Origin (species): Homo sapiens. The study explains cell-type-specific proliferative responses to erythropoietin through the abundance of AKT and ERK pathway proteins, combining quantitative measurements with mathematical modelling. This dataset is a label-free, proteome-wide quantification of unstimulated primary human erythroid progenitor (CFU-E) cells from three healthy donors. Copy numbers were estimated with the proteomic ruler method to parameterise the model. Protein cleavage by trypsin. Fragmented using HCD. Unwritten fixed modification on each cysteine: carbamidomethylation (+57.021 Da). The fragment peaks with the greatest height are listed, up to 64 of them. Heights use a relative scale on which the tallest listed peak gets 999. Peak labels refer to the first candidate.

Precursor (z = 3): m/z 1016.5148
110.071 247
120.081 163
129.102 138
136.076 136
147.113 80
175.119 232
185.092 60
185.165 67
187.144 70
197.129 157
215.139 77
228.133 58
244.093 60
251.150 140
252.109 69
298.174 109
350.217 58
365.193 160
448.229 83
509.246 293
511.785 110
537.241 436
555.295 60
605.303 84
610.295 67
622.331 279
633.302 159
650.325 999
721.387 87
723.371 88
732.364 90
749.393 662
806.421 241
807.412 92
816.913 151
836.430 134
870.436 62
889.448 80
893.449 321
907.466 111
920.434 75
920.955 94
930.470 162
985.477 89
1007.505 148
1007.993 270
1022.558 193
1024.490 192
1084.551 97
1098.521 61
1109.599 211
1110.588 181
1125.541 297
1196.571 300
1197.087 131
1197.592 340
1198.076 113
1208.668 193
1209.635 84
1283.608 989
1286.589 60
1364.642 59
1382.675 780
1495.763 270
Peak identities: 650.325 [y5], 1283.608 [y12], 1382.675 [y13], 749.393 [y6], 1197.592 [y22++], 893.449 [y8], 1196.571 [y11], 1125.541 [y10], 1495.763 [y14], 1007.993 [y19-H2O++], 110.071 [immonium H], 806.421 [y7], 175.119 [y1], 1024.490 [y9], 633.302 [y5-NH3], 197.129 [b2-H2O], 816.913 [y15++], 251.150 [int HL], 136.076 [immonium Y], 732.364 [y6-NH3], 448.229 [y3], 215.139 [b2], 187.144 [a2], 1098.521 [y20++], 1364.642 [y13-H2O], 350.217 [int HLV]
Potential peptides:
* TLKLPTPTYGDLN(deam)HLVSATMSGVTTCLR (prob. 0.60)
* TLKLPTPTYGDLNHLVSATMSGVTTCLR selected as M+1 (prob. 0.30)
Measured neutral mass: 3046.523 Da